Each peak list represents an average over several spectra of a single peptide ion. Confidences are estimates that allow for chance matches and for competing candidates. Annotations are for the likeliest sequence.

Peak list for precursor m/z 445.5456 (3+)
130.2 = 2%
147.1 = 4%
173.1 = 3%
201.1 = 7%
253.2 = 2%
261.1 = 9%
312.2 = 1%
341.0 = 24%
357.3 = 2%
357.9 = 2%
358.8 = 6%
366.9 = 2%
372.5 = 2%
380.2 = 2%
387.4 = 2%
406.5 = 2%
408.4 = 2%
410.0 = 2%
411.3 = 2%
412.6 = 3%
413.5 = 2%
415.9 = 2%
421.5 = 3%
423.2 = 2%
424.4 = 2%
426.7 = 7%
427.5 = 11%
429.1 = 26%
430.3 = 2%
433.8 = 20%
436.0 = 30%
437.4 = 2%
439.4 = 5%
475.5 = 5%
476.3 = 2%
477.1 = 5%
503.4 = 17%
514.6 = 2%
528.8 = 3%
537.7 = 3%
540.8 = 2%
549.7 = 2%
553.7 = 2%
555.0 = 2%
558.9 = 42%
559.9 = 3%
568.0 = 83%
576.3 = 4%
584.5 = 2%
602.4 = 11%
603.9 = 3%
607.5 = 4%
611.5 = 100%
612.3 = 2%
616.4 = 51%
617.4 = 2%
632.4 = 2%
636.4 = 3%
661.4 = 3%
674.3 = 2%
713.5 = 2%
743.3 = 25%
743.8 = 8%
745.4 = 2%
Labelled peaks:
147.1 → y1
173.1 → a2
201.1 → b2
261.1 → y2
357.3 → y6++
503.4 → y8++
537.7 → b9++
558.9 → y9-H2O++
568.0 → y9++
576.3 → y5
602.4 → y10-H2O++
611.5 → y10++
Suggested sequence: LSEYEHVSENK
Confidence: secure
Not ruled out: nothing close
Mods: none
Chemical formula: C57H87N15O22
Calculated mass: 1333.6150 Da
From protein: ATP-dependent RNA helicase dbp8 (dbp8, Q9HGM5)
Stretches of unproven order: Y4-E5, V7-E9

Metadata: In terms of species, the sample is from Schizosaccharomyces pombe. Note that fragmentation was by CID. Expect fragment mass errors of up to 0.5 m/z.